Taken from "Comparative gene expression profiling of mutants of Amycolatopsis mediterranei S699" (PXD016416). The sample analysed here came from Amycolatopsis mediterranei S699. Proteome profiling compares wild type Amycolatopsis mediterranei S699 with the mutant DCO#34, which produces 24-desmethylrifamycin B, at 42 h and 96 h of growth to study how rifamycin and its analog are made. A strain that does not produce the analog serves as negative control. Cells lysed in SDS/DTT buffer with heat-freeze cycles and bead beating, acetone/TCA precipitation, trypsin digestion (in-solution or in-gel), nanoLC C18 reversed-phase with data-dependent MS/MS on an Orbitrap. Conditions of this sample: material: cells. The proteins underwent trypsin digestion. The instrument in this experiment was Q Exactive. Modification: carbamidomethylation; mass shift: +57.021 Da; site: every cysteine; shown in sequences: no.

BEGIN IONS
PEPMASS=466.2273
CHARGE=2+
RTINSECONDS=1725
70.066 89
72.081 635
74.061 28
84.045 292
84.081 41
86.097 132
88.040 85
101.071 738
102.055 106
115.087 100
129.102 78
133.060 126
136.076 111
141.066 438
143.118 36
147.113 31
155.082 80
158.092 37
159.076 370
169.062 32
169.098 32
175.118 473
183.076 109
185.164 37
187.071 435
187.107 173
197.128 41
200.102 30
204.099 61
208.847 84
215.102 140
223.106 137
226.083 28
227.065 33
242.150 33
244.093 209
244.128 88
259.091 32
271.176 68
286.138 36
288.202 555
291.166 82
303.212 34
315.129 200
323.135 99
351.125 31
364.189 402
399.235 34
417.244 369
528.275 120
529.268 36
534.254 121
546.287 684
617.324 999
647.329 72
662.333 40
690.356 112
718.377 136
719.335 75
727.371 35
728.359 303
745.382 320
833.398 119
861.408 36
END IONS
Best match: ADQAEELR
Estimated confidence: near certain
Modifications: none | Chemical formula: C37H62N12O16 | Calculated monoisotopic mass: 930.4407 Da | Matched intensity: 65% | Bond coverage: 6 of 7 | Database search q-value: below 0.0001 | Taxon: Amycolatopsis mediterranei | Observed mass: 930.440 Da | Order not fixed by the main ion series: A1-D2
Labelled peaks:
immonium E-H2O	84.045
immonium L/I	86.097
immonium D	88.040
immonium Q	101.071
immonium E	102.055
y1-NH3	158.092
a2	159.076
b2-H2O	169.062
y1	175.118
b2	187.071
internal QA	200.102
internal DQ	244.093
internal EE	259.091
y2-NH3	271.176
y2	288.202
b3	315.129
y6-H2O^2+	364.189
y3-H2O	399.235
y3	417.244
y4-H2O	528.275
y4	546.287
y5	617.324
y6-H2O	727.371
y6-NH3	728.359
y6	745.382
Probably co-isolated: VDALNESGK (2+), giving y1 147.113, b2 215.102, b3 286.138, y3 291.166, y5 534.254, y8 833.398